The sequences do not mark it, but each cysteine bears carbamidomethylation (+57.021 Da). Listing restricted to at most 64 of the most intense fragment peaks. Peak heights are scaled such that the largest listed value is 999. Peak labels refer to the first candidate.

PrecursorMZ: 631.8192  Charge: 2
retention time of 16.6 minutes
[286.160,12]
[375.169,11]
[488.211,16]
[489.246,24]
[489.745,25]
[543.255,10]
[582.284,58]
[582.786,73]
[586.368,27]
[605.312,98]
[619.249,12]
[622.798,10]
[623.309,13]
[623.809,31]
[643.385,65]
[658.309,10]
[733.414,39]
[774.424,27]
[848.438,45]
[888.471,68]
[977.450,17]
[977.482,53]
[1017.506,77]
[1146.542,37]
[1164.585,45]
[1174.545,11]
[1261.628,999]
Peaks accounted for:
605.312,y4
733.414,y5 +K
848.438,y6 +D
977.482,y7 +E
489.246,y7^2+
582.284,y8^2+ +W
286.160,b2 +VW
658.309,b5 +EDK
1146.542,y8-NH3
623.309,precursor-NH3^2+
489.745,y7^2+ M+1
582.786,y8^2+ M+1
Suggested sequence: VWEDKPWFR
Confidence: very strong
Chemical formula: C62H83N15O14
Monoisotopic mass: 1261.6244 Da
Share of listed intensity explained: 26%
Bonds covered: 5 of 8
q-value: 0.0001
From protein: Metal dependent phosphohydrolase (Amuc_0847, B2UQE5)
Location: 59-67
Species: Akkermansia muciniphila
Order not shown by the fragments: P6-R9

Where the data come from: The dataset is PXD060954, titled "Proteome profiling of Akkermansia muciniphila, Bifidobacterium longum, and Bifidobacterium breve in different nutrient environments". Biological source: Akkermansia muciniphila ATCC BAA-835. Digestion of the proteins employed trypsin. The instrument used was timsTOF Pro.